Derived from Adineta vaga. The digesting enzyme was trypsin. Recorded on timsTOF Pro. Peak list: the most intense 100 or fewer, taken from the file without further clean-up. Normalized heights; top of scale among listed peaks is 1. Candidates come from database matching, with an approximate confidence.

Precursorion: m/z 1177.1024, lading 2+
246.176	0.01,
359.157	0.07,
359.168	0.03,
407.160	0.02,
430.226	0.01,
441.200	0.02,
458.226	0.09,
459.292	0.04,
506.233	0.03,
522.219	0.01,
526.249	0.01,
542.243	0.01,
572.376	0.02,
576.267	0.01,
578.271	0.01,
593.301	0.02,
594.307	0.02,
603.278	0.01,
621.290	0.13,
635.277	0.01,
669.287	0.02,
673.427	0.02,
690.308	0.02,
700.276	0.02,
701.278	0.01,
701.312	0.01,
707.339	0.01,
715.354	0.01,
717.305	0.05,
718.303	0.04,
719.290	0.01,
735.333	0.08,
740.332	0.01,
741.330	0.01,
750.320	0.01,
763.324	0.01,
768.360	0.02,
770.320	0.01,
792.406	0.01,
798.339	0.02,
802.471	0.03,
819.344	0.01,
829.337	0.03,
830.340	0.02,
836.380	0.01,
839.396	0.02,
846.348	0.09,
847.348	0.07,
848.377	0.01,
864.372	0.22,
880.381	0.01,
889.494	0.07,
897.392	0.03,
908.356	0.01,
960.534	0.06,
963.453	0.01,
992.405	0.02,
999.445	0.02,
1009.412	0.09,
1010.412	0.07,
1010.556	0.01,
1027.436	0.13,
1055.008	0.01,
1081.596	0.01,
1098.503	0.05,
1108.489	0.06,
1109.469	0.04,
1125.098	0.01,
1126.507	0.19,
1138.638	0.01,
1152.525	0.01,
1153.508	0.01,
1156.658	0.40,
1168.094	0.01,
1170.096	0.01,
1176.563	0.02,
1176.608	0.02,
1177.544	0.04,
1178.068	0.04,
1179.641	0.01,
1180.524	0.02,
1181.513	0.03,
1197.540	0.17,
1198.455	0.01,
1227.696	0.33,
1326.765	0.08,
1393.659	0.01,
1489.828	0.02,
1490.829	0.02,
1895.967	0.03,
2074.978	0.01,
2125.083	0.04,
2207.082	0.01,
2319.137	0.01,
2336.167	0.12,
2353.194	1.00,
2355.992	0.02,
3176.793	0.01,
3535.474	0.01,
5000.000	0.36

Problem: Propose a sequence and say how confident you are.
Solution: TQEVYNEYVAPVASETLNVVK (0.99)

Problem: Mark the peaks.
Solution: 359.157 b3 | 441.200 b4-NH3 | 458.226 b4 | 459.292 y4 | 572.376 y5 | 603.278 b5-H2O | 621.290 b5 | 673.427 y6 | 707.339 a6 | 735.333 b6 | 802.471 y7 | 836.380 a7 | 864.372 b7 | 889.494 y8 | 960.534 y9 | 999.445 a8 | 1009.412 b8-H2O | 1010.412 b8-H2O iso1 | 1027.436 b8 | 1108.489 b9-H2O | 1109.469 b9-NH3 | 1126.507 b9 | 1138.638 y11-H2O | 1156.658 y11 | 1168.094 precursor-H2O²⁺ | 1180.524 b10-NH3 | 1197.540 b10 | 1227.696 y12 | 1326.765 y13 | 1393.659 b12 | 1489.828 y14 | 1490.829 y14 iso1 | 1895.967 y17 | 2207.082 b20 | 2353.194 precursor